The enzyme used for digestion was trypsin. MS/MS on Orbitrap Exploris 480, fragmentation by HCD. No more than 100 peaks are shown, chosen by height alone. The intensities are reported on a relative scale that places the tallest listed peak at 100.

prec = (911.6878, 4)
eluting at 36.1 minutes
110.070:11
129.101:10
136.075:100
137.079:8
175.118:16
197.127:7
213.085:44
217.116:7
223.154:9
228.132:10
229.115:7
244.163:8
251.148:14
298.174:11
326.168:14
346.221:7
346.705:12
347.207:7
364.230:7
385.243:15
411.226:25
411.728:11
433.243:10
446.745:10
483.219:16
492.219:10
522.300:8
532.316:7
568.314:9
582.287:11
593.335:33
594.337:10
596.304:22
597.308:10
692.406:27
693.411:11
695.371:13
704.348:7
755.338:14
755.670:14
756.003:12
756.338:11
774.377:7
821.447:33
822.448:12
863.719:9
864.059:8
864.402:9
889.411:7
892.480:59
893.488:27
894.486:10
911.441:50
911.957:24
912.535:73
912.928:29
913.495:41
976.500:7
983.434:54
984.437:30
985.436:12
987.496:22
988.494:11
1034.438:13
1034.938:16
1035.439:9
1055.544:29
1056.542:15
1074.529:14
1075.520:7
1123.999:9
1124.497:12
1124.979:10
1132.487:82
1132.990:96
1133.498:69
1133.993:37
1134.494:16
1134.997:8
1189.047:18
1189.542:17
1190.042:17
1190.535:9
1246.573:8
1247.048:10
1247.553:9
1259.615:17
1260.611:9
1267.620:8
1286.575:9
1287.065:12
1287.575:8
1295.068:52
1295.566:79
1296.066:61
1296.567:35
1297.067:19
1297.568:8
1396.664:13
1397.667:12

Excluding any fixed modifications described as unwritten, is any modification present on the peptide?
Yes. Reportable: carbamidomethylation on C16 and carbamidomethylation on C28.

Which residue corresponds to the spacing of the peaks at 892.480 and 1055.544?
Measured gap 163.064 versus residue mass 163.063: a match to tyrosine (Y).

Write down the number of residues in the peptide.
Peptide length = 33 residues.

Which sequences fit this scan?
HLISAAVEAYPDIPVC[+57.0215]MHQDHGQSPSVC[+57.0215]QGAIR
Confidence: 99%

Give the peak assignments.
136.08 imm Y, 1132.99 y20^2+ isotope, 1132.49 y20^2+, 1295.57 y23^2+ isotope, 1133.50 y20^2+ 2nd isotope, 1296.07 y23^2+ 2nd isotope, 892.48 b9, 1295.07 y23^2+, 213.09 internal PD, 1133.99 y20^2+ 3rd isotope, 1296.57 y23^2+ 3rd isotope, 593.34 b6, 821.45 b8, 1055.54 b10, 692.41 b7, 893.49 b9 isotope, 411.23 b8^2+, 987.50 y9, 1189.05 y21^2+, 1189.54 y21^2+ isotope, 1190.04 y21^2+ 2nd isotope, 1259.62 y12, 175.12 y1, 1034.94 y18^2+ isotope, 1056.54 b10 isotope, 385.24 internal LISA, 326.17 internal PDI, 755.34 y20^3+, 251.15 b2, 1074.53 y10, 755.67 y20^3+ isotope, 1034.44 y18^2+, 1396.66 y13, 822.45 b8 isotope, 756.00 y20^3+ 2nd isotope, 346.71 b7^2+, 1397.67 y13 isotope, 1124.50 y20-NH3^2+ isotope, 756.34 y20^3+ 3rd isotope, 693.41 b7 isotope, 411.73 b8^2+ isotope, 988.49 y9 isotope, 110.07 imm H, 594.34 b6 isotope, 446.75 b9^2+, 894.49 b9 2nd isotope, 1260.61 y12 isotope, 223.15 a2, 1286.58 y23-NH3^2+, 1124.00 y20-NH3^2+, 1035.44 y18^2+ 2nd isotope, 863.72 y23^3+, 1190.54 y21^2+ 3rd isotope, 864.06 y23^3+ isotope, 1267.62 b12, 1246.57 y22^2+, 137.08 imm Y isotope, 522.30 b5, 347.21 b7^2+ isotope, 364.23 b3, 704.35 y6, 197.13 internal PV, 229.12 internal VE, 346.22 b3-H2O

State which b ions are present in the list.
b2, b3, b5, b6, b7, b8, b9, b10 and b12.

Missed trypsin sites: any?
Missed sites: 0.

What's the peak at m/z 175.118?
The ion y1 gives the peak at m/z 175.118; it corresponds to the last residue (R), charge 1+.